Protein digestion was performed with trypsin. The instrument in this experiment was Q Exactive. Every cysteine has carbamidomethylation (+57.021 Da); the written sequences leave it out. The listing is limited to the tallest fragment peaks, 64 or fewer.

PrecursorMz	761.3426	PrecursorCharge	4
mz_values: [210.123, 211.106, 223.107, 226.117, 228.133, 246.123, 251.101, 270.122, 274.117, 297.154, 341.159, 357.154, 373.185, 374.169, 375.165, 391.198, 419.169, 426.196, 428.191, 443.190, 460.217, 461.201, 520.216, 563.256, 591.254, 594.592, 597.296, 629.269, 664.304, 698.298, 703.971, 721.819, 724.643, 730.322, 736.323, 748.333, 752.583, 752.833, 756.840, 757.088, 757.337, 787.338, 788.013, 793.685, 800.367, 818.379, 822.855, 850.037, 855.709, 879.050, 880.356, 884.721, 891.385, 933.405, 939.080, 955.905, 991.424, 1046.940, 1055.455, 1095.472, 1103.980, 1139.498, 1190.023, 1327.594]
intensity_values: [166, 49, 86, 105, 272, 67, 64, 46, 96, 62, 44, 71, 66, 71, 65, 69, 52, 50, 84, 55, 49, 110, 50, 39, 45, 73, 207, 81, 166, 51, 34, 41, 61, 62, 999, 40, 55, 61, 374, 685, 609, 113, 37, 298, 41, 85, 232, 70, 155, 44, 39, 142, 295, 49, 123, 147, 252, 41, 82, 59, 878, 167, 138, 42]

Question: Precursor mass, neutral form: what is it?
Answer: Mass (neutral) 3041.341 Da, computed as (m/z − 1.00728) × 4.

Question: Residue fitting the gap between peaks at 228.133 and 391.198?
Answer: For a gap of 163.065, the match is tyrosine (Y), with residue mass 163.063.

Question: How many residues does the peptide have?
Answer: It contains 26 residues.

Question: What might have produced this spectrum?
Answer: QVYSWTAPQAEHAMDCVRAEDAYTSR [very high, 99%]

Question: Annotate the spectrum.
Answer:
210.123,b2-H2O
211.106,b2-NH3
223.107,internal YS-CO
226.117,internal PQ
228.133,b2
246.123,internal SW-CO
251.101,internal YS
274.117,internal SW
297.154,internal APQ
357.154,internal SWT-H2O
373.185,b3-H2O
374.169,b3-NH3
375.165,internal SWT
391.198,b3
426.196,internal PQAE
460.217,b4-H2O
461.201,b4-NH3
563.256,internal PQAEH
594.592,y15^3
597.296,y5
664.304,b5
703.971,y18^3
721.819,y12^2
736.323,y19^3
748.333,b6-NH3
756.840,precursor-H2O^4
757.088,precursor-NH3^4
757.337,precursor-NH3^4 13C
787.338,y13^2
793.685,y21^3
818.379,b7-H2O
822.855,y14^2
855.709,y22^3
884.721,y23^3
891.385,y15^2
939.080,y24^3
955.905,y16^2
991.424,y17^2
1046.940,y18-NH3^2
1055.455,y18^2
1095.472,y19-NH3^2
1103.980,y19^2
1139.498,y20^2
1190.023,y21^2
1327.594,y11